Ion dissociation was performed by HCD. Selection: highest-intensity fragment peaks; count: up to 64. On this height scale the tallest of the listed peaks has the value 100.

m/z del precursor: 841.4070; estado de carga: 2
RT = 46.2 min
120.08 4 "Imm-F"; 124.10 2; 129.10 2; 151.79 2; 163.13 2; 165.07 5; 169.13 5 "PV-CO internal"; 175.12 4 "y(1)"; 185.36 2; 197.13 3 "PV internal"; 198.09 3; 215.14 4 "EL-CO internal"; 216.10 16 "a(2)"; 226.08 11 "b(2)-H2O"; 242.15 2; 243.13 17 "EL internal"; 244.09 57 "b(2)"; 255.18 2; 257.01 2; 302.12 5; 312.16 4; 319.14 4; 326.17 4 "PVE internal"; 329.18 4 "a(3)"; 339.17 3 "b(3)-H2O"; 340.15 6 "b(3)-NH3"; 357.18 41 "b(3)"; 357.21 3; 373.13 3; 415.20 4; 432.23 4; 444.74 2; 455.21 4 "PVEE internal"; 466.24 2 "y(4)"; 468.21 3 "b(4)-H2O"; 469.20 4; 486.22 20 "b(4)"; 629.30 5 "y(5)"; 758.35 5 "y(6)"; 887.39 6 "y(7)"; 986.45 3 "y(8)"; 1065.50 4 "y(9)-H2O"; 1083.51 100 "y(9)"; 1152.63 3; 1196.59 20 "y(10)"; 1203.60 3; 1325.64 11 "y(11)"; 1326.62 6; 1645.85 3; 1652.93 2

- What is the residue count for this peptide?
  14 residues long.

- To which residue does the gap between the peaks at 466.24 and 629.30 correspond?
  Gap 163.06: tyrosine (Y), residue mass 163.06.

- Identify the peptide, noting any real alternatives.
  NELEIPVEEYSFGR [99%]

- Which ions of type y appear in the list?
  y1, y4, y5, y6, y7, y8, y9, y10 and y11.